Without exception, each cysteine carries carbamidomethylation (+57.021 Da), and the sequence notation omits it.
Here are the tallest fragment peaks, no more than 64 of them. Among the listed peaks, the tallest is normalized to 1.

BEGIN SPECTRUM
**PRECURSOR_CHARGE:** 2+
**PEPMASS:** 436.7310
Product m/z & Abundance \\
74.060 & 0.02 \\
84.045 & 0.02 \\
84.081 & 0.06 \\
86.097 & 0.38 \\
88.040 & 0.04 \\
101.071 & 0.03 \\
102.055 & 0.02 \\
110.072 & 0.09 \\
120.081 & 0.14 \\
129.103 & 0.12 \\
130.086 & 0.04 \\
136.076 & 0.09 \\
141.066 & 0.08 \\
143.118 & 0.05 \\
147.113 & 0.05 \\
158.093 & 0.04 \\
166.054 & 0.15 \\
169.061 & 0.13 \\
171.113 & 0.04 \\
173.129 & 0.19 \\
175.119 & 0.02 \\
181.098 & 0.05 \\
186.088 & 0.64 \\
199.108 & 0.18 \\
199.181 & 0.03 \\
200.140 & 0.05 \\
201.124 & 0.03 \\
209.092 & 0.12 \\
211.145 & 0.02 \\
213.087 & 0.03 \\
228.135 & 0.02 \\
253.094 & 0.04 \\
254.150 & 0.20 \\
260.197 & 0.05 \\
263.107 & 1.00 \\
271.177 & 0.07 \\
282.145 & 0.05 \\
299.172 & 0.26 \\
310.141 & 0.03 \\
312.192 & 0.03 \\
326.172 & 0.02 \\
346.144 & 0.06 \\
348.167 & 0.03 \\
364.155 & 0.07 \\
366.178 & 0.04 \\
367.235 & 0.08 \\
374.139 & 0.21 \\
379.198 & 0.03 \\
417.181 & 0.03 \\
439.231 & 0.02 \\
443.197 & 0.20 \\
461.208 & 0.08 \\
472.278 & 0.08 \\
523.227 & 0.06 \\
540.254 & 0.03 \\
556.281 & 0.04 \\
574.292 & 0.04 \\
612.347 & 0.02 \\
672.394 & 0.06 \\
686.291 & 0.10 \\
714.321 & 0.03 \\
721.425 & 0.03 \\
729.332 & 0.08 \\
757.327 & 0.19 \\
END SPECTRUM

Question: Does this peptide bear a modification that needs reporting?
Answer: Yes. Modification(s): oxidation on M8.

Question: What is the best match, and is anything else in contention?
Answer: ANILPTPM(ox)
Estimated probability: 99%
Alternatives: none

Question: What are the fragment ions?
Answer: 166.054 is y1; 263.107 is y2; 364.155 is y3; 461.208 is y4; 574.292 is y5; 186.088 is b2; 299.172 is b3; 102.055 is y1-CH4SO; 199.108 is y2-CH4SO; 346.144 is y3-H2O; 443.197 is y4-H2O; 556.281 is y5-H2O; 169.061 is b2-NH3; 282.145 is b3-NH3; 158.093 is a2; 271.177 is a3; 200.140 is internal-NI-CO; 211.145 is internal-LP; 228.135 is internal-NI; 312.192 is internal-LPT; 74.060 is imm T; 86.097 is imm L/I

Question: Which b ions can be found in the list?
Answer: b2 and b3.